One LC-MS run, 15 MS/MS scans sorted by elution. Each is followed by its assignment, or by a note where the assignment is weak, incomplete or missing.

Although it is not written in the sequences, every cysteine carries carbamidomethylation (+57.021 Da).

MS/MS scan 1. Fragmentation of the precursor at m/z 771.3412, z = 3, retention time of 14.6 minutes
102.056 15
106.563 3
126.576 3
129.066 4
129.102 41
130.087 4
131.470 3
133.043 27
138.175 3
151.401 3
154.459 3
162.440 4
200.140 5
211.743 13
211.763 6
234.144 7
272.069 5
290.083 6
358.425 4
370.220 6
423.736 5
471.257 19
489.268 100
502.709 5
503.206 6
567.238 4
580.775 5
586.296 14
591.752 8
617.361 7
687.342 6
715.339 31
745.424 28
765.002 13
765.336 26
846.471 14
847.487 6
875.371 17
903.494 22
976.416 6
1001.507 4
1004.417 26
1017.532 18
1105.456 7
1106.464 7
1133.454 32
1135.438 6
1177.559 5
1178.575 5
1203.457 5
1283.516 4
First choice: VNRSEECEECNGTGAKPGTSK isolated at M+2
Reliability: 98%
Matched intensity: 86%
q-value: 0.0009
Source protein: Chaperone protein DnaJ (dnaJ, Q182E7)
Protein's organism: Clostridioides difficile
Annotated peaks: 102.06 imm. E; 129.07 internal-GA; 129.10 y1-H2O; 130.09 y1-NH3; 133.04 imm. C(cam); 200.14 internal-AK; 234.14 y2; 272.07 internal-EC-H2O; 290.08 internal-EC; 370.22 b3; 423.74 y9^2; 471.26 y5-H2O; 489.27 y5; 502.71 b8^2; 503.21 b8^2 iso1; 567.24 b9^2; 580.78 y12-NH3^2; 586.30 b5; 617.36 y6; 687.34 a6; 715.34 b6; 745.42 y8; 765.00 prec-NH3^3; 765.34 prec-NH3^3 iso1; 846.47 y9; 875.37 b7; 903.49 y10; 976.42 a8; 1004.42 b8; 1017.53 y11; 1105.46 a9; 1106.46 a9 iso1; 1133.45 b9; 1177.56 y12

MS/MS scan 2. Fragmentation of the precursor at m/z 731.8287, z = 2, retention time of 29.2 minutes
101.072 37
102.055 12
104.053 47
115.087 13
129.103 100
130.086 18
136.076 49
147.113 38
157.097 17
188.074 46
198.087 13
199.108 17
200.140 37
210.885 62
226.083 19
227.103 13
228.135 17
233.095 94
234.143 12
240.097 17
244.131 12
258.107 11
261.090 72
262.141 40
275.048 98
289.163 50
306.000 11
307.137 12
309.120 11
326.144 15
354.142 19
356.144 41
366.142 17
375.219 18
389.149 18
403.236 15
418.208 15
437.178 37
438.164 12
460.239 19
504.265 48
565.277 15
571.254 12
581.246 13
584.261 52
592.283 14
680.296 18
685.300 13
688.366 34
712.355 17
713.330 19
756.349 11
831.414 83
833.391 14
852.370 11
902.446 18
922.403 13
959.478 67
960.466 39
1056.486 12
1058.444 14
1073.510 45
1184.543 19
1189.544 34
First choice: MEQNGATPEELDK isolated at M+1
Reliability: 99%
Matched intensity: 51%
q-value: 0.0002
Source protein: Probable nitronate monooxygenase (fabK, Q18B39)
Protein's organism: Clostridioides difficile
Annotated peaks: 101.07 imm. Q; 102.06 imm. E; 104.05 imm. M; 129.10 y1-H2O; 130.09 y1-NH3; 147.11 y1; 233.10 a2; 244.13 y2-H2O; 261.09 b2; 262.14 y2; 356.14 internal-PEE; 375.22 y3; 389.15 b3; 504.27 y4; 584.26 internal-PEELD; 592.28 y11-H2O^2; 712.36 y6-H2O; 713.33 y6-NH3; 831.41 y7; 902.45 y8; 959.48 y9; 1056.49 y10-NH3; 1073.51 y10; 1184.54 y11-NH3

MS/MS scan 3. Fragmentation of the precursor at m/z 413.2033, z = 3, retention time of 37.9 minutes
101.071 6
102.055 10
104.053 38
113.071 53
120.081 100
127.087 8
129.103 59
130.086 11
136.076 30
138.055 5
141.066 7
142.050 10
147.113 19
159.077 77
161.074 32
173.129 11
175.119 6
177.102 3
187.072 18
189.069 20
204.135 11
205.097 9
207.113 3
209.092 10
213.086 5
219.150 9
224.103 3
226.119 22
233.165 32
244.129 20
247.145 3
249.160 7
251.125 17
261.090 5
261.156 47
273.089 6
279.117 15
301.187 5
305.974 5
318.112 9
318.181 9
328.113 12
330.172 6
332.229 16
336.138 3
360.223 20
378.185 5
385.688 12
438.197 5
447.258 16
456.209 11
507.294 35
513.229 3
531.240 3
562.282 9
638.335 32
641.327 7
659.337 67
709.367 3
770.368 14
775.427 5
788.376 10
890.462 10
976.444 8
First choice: IFGMEPDDKGK isolated at M+1
Reliability: 99%
Matched intensity: 49%
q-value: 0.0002
Source protein: Elongation factor G (EF-G) (fusA1, Q18CA6)
Protein's organism: Clostridioides difficile
Annotated peaks: 102.06 imm. E; 104.05 imm. M; 120.08 imm. F; 129.10 y1-H2O; 130.09 y1-NH3; 147.11 y1; 204.14 y2; 233.17 a2; 261.16 b2; 318.11 internal-GME; 318.18 b3; 328.11 internal-PDD; 330.17 y6^2; 332.23 y3; 336.14 internal-FGM; 385.69 y7-H2O^2; 447.26 y4; 456.21 internal-PDDK; 513.23 internal-PDDKG; 562.28 y5; 641.33 y6-H2O; 659.34 y6; 770.37 y7-H2O; 788.38 y7; 976.44 y9

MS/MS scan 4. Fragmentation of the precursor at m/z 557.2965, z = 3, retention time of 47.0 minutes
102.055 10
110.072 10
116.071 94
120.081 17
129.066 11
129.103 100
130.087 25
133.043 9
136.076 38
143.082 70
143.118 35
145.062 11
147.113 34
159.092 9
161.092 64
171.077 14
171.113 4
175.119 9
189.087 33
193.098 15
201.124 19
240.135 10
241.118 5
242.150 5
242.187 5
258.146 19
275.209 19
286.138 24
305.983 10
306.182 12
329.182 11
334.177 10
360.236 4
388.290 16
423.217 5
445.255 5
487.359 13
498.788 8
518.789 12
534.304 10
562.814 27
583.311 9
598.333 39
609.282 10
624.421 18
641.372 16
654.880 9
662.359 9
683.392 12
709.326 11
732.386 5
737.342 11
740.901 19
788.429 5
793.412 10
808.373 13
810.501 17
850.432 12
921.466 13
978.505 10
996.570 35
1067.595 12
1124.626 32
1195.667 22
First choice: STN[Deamidated]GLAGAGEWHVLKK isolated at M+1
Reliability: 90%
Matched intensity: 58%
Source protein: Methyltransferase, type 11 family (CD630_18920, Q187K3)
Protein's organism: Clostridioides difficile
Annotated peaks: 102.06 imm. E; 110.07 imm. H; 129.07 internal-AG; 129.10 y1-H2O; 130.09 y1-NH3; 143.12 internal-GL-CO; 147.11 y1; 159.09 imm. W; 161.09 a2; 171.08 b2-H2O; 171.11 internal-GL; 189.09 b2; 242.15 internal-GLA; 242.19 internal-LK; 275.21 y2; 286.14 internal-N[Deamidated]GL; 388.29 y3; 423.22 internal-WHV; 487.36 y4; 498.79 y8^2; 534.30 y9^2; 562.81 y10^2; 598.33 y11^2; 624.42 y5; 654.88 y12^2; 683.39 y13^2; 732.39 y14-NH3^2; 740.90 y14^2; 810.50 y6; 996.57 y8; 1067.60 y9; 1124.63 y10; 1195.67 y11

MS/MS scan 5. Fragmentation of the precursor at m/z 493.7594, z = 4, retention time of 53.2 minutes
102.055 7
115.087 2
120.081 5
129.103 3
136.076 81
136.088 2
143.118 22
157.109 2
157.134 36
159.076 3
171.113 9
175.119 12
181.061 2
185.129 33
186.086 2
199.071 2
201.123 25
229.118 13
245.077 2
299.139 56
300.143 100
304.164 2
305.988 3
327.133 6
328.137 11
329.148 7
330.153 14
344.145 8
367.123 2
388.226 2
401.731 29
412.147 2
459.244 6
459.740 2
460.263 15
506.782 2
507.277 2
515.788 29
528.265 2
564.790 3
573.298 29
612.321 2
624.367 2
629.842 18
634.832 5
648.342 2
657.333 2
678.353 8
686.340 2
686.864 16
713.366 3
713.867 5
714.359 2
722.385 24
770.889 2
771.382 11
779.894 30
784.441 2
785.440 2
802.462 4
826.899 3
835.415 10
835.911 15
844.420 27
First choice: LAVEDANLDLDKVDRER isolated at M+1
Reliability: 99%
Matched intensity: 59%
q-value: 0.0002
Source protein: 3-oxoacyl-[acyl-carrier-protein] synthase 2 (fabF, Q18B43)
Protein's organism: Clostridioides difficile
Annotated peaks: 102.06 imm. E; 143.12 internal-AV-CO; 157.11 y1-H2O; 157.13 a2; 171.11 internal-AV; 175.12 y1; 185.13 b2; 186.09 internal-AN; 201.12 internal-VE-CO; 229.12 internal-VE; 245.08 internal-ED; 304.16 y2; 344.15 internal-VED; 401.73 y6^2; 459.24 y7^2; 460.26 y3; 506.78 y8-H2O^2; 507.28 y8-NH3^2; 515.79 y8^2; 528.27 b5; 564.79 y9-NH3^2; 573.30 y9^2; 629.84 y10^2; 657.33 y5-NH3; 678.35 y11-NH3^2; 686.86 y11^2; 713.87 y12-NH3^2; 722.39 y12^2; 770.89 y13-H2O^2; 771.38 y13-NH3^2; 779.89 y13^2; 784.44 y6-H2O; 785.44 y6-H2O iso1; 802.46 y6; 835.42 y14-H2O^2; 835.91 y14-NH3^2; 844.42 y14^2

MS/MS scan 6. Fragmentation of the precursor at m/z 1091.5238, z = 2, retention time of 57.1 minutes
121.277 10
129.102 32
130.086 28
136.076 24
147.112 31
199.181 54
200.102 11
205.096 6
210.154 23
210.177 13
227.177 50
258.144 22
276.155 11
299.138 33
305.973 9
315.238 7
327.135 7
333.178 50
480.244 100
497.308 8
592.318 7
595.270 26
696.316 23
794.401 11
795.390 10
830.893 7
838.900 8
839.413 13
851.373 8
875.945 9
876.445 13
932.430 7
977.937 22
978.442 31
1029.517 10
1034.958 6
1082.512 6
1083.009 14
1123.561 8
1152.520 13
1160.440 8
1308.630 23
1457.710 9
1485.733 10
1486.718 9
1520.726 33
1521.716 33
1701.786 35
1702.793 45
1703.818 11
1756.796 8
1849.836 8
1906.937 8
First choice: LIAQACTDRPEMVTDFGEK isolated at M+1
Reliability: 99%
Matched intensity: 66%
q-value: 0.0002
Source protein: Hydrolase (CD630_28640, Q183V0)
Protein's organism: Clostridioides difficile
Annotated peaks: 129.10 y1-H2O; 130.09 y1-NH3; 147.11 y1; 199.18 a2; 200.10 internal-AQ; 205.10 internal-FG; 227.18 b2; 258.14 y2-H2O; 276.16 y2; 333.18 y3; 480.24 y4; 497.31 b5; 595.27 y5; 696.32 y6; 795.39 y7; 977.94 y17^2; 978.44 y17^2 iso1; 1029.52 b9; 1082.51 prec-NH3^2; 1083.01 prec-NH3^2 iso1; 1152.52 y10; 1308.63 y11; 1485.73 b13; 1701.79 b15; 1702.79 b15 iso1

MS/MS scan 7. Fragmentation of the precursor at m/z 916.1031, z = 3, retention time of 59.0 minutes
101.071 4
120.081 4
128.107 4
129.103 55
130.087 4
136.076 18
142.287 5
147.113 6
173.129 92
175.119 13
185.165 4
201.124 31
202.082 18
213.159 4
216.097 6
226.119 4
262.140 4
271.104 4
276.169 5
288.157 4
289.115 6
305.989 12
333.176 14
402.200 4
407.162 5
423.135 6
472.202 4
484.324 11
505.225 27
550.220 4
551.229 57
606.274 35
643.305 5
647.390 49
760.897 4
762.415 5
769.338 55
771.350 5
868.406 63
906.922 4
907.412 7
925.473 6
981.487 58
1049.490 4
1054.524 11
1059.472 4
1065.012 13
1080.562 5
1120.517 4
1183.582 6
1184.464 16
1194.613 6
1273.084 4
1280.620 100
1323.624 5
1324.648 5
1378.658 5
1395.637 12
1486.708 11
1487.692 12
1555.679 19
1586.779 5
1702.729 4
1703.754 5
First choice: SISNSQGGGEN[Deamidated]KVYENVIVYTGDADK isolated at M+1
Reliability: 65%
Could also be: SISNSQGGGENKVYEN[Deamidated]VIVYTGDADK isolated at M+1 (confidence 20%)
Source protein: Phage-related cell wall hydrolase (Endolysin) (CD630_18980, Q187L1)
Protein's organism: Clostridioides difficile
Annotated peaks, taking the likeliest candidate: 101.07 imm. Q; 129.10 y1-H2O; 130.09 y1-NH3; 136.08 imm. Y; 147.11 y1; 173.13 a2; 185.17 internal-VI-CO; 201.12 b2; 202.08 internal-SN; 213.16 internal-VI; 216.10 internal-SQ; 262.14 y2; 271.10 internal-SNS-H2O; 288.16 b3; 289.12 internal-SNS; 333.18 y3; 402.20 b4; 472.20 b5-NH3; 505.23 y5; 606.27 y6; 769.34 y7; 868.41 y8; 981.49 y9; 1065.01 y20^2; 1080.56 y10; 1120.52 y21-NH3^2; 1194.61 y11; 1273.08 y24^2; 1323.62 y12; 1486.71 y13

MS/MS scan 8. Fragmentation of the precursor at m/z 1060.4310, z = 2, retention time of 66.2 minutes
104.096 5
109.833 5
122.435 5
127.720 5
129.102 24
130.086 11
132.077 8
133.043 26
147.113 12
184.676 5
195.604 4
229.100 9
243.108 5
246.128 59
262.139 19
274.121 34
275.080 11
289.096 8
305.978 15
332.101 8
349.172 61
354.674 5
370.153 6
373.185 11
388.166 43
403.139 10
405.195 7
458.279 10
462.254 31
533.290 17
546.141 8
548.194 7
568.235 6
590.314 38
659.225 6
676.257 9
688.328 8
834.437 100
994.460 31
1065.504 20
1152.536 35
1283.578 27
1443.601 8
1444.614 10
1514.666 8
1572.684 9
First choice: CLNCGACMSACPFGAISDK isolated at M+1
Reliability: 75%
Could also be: CINCGACMSACPFGAISDK isolated at M+1 (confidence 25%)
I/L variants: identical fragment masses.
Annotated peaks, taking the likeliest candidate: 129.10 y1-H2O; 130.09 y1-NH3; 133.04 a1; 147.11 y1; 246.13 a2; 262.14 y2; 274.12 b2; 275.08 internal-NC; 289.10 internal-CGA; 332.10 internal-NCG; 349.17 y3; 370.15 b3-H2O; 373.19 internal-PFGA; 388.17 b3; 403.14 internal-NCGA; 462.25 y4; 533.29 y5; 548.19 b4; 590.31 y6; 659.23 b6-NH3; 676.26 b6; 834.44 y8; 994.46 y9; 1065.50 y10; 1152.54 y11; 1283.58 y12; 1443.60 y13; 1444.61 y13 iso1; 1514.67 y14

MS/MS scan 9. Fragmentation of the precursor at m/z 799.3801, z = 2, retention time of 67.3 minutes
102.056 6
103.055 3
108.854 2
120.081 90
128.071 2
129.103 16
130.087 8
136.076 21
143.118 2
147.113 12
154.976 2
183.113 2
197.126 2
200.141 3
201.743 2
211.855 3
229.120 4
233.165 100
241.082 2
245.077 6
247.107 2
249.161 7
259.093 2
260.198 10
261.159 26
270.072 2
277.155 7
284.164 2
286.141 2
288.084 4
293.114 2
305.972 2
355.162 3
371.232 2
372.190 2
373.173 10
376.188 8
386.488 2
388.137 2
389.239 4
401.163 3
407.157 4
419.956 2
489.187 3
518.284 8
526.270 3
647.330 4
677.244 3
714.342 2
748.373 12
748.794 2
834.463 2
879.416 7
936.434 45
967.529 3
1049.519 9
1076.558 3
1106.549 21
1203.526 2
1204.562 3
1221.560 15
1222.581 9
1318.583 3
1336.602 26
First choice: FIDN[Deamidated]GIGMTEEEIK isolated at M+1
Reliability: 90%
Matched intensity: 78%
Source protein: Heat shock protein 90 (Heat shock protein HtpG)(High temperature protein G) (htpG, Q18D10)
Protein's organism: Clostridioides difficile
Annotated peaks: 102.06 imm. E; 120.08 imm. F; 129.10 y1-H2O; 130.09 y1-NH3; 147.11 y1; 229.12 internal-ID; 233.17 a2; 241.08 internal-EE-H2O; 259.09 internal-EE; 260.20 y2; 261.16 b2; 286.14 internal-N[Deamidated]GI; 288.08 internal-DN[Deamidated]G; 371.23 y3-H2O; 376.19 b3; 388.14 internal-EEE; 389.24 y3; 489.19 internal-TEEE; 518.28 y4; 647.33 y5; 748.37 y6; 879.42 y7; 936.43 y8; 1049.52 y9; 1106.55 y10; 1204.56 y11-NH3; 1221.56 y11; 1318.58 y12-H2O; 1336.60 y12

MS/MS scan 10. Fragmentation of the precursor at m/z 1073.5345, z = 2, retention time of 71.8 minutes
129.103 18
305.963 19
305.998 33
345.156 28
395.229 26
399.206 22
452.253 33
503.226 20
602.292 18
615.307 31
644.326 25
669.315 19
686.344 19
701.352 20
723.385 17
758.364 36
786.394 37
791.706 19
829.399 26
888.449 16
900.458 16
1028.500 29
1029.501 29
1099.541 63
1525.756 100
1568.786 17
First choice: FGVSASAPVMVAGAAAGGPAAEEK isolated at M+1
Reliability: 90%
Matched intensity: 55%
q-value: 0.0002
Source protein: Large ribosomal subunit protein bL12 (rplL, Q18CE7)
Protein's organism: Clostridioides difficile
Annotated peaks: 129.10 y1-H2O; 399.21 internal-APVM; 602.29 b7-H2O; 644.33 y6; 701.35 y7; 758.36 y8; 829.40 y9; 900.46 y10; 1028.50 y12; 1029.50 y12 iso1; 1099.54 y13; 1525.76 y17

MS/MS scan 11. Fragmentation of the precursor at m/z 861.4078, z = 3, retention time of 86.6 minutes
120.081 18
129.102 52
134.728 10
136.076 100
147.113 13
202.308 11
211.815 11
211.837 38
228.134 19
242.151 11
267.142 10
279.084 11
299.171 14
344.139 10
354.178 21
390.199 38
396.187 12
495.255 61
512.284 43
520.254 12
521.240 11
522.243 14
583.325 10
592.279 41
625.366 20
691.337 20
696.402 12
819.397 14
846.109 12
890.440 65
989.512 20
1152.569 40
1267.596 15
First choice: KDLGMMAM[Oxidation]TYGNVYVAQVAMGADK isolated at M+2
Reliability: 35%
Could also be: KDLGMM[Oxidation]AMTYGNVYVAQVAMGADK isolated at M+2 (confidence 30%); KDLGM[Oxidation]MAMTYGNVYVAQVAMGADK isolated at M+2 (confidence 25%)
Too few site-determining ions to place the modification firmly.
Source protein: Pyruvate:ferredoxin oxidoreductase (pfo, Q183B6)
Protein's organism: Clostridioides difficile
Annotated peaks, taking the likeliest candidate: 129.10 y1-H2O; 136.08 imm. Y; 147.11 y1; 228.13 internal-QV; 299.17 internal-VAQ; 390.20 y4; 495.26 y10^2; 521.24 y5; 522.24 y5 iso1; 592.28 y6; 691.34 y7; 819.40 y8; 890.44 y9; 989.51 y10; 1152.57 y11

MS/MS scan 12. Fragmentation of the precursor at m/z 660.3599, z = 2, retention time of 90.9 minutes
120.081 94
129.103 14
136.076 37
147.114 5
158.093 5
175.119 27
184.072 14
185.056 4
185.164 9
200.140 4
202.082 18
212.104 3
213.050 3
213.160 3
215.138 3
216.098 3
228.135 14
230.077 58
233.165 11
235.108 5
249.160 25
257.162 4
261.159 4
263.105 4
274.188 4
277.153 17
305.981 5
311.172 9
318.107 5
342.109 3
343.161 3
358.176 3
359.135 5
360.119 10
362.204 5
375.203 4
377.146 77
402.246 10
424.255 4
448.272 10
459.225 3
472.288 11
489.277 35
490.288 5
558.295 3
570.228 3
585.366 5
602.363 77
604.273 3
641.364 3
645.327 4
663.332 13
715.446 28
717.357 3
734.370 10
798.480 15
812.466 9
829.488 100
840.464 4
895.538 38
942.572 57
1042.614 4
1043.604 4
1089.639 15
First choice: NDFLNILSQVR isolated at M+1
Reliability: 99%
Matched intensity: 69%
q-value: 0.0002
Source protein: Chaperone protein ClpB (clpB, Q187Y8)
Protein's organism: Clostridioides difficile
Annotated peaks: 120.08 imm. F; 158.09 y1-NH3; 175.12 y1; 200.14 internal-LN-CO; 202.08 a2; 213.05 b2-NH3; 216.10 internal-SQ; 228.14 internal-LN; 230.08 b2; 233.17 internal-FL-CO; 235.11 internal-DF-CO; 257.16 y2-NH3; 261.16 internal-FL; 263.11 internal-DF; 274.19 y2; 359.14 b3-H2O; 360.12 b3-NH3; 375.20 internal-FLN; 377.15 b3; 402.25 y3; 489.28 y4; 602.36 y5; 604.27 b5; 715.45 y6; 717.36 b6; 812.47 y7-NH3; 829.49 y7; 942.57 y8; 1089.64 y9

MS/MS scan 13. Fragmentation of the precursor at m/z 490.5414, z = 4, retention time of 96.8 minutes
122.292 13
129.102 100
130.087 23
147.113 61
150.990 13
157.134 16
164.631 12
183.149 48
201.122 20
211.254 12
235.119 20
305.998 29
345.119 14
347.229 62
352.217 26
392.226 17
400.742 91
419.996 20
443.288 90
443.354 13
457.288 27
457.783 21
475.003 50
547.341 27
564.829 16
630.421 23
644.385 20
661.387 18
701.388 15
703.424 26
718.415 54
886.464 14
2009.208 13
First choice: KLPHINPIVDLGNSISLK isolated at M+1
Reliability: 90%
Matched intensity: 66%
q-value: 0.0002
Source protein: Phenylalanyl-tRNA synthetase beta chain (CD630_17640, Q186X2)
Protein's organism: Clostridioides difficile
Annotated peaks: 129.10 y1-H2O; 130.09 y1-NH3; 147.11 y1; 201.12 internal-SI; 235.12 internal-PH; 347.23 y3; 352.22 b6^2; 392.23 b7-NH3^2; 400.74 b7^2; 443.29 y4-NH3; 457.29 b8^2; 547.34 y5; 661.39 y6; 701.39 y7-NH3; 703.42 b6; 718.42 y7

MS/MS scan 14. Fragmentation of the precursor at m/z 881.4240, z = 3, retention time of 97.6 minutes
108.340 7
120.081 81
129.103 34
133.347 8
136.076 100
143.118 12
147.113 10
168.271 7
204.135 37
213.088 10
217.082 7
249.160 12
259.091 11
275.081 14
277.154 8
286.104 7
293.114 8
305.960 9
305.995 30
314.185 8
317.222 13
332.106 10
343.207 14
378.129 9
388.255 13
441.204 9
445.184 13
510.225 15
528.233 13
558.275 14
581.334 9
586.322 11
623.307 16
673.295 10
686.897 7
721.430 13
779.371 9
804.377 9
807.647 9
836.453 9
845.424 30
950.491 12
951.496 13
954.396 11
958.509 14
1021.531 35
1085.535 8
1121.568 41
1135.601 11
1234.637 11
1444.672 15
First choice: NCGLIDPDSIEEYIANDGYLALGK isolated at M+2
Reliability: 99%
Matched intensity: 43%
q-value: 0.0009
Source protein: Iron-only hydrogenase,electron-transferring subunit HymB-like (CD630_34060, Q180Q4)
Protein's organism: Clostridioides difficile
Annotated peaks: 129.10 y1-H2O; 136.08 imm. Y; 147.11 y1; 204.14 y2; 275.08 b2; 317.22 y3; 332.11 b3; 388.26 y4; 445.18 b4; 558.28 b5; 673.30 b6; 721.43 y7; 836.45 y8; 950.49 y9; 951.50 y9 iso1; 954.40 b9-H2O; 1021.53 y10

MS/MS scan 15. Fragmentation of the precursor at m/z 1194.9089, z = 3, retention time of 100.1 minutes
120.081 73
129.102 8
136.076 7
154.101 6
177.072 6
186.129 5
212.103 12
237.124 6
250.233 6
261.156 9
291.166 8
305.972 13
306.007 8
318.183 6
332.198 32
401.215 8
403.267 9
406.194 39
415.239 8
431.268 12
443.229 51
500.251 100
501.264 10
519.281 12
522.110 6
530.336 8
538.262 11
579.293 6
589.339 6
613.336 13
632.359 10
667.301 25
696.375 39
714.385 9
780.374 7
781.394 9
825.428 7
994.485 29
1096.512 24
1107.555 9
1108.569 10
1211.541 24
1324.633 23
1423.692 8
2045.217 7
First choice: ALFVVNPNNPASIAMDETSCNNLIDVIENYNK isolated at M+3
Reliability: 55%
Could also be: ALFVVNPNNPASIAMDETSCNN[Deamidated]LIDVIENYNK isolated at M+2 (confidence 10%); ALFVVNPNNPASIAMDETSCN[Deamidated]NLIDVIENYNK isolated at M+2 (confidence 5%); ALFVVNPN[Deamidated]NPASIAMDETSCNNLIDVIENYNK isolated at M+2 (confidence 5%)
Either deamidation, or the instrument picked a heavier isotope.
Annotated peaks, taking the likeliest candidate: 120.08 imm. F; 129.10 y1-H2O; 136.08 imm. Y; 261.16 y2; 332.20 b3; 403.27 a4; 431.27 b4; 530.34 b5; 538.26 y4; 667.30 y5; 780.37 y6; 994.49 y8; 1107.56 y9

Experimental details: The sample analysed here came from Clostridioides difficile 630. The protease here was trypsin. The peptide ions were fragmented by HCD; the mass spectrometer was Q Exactive HF.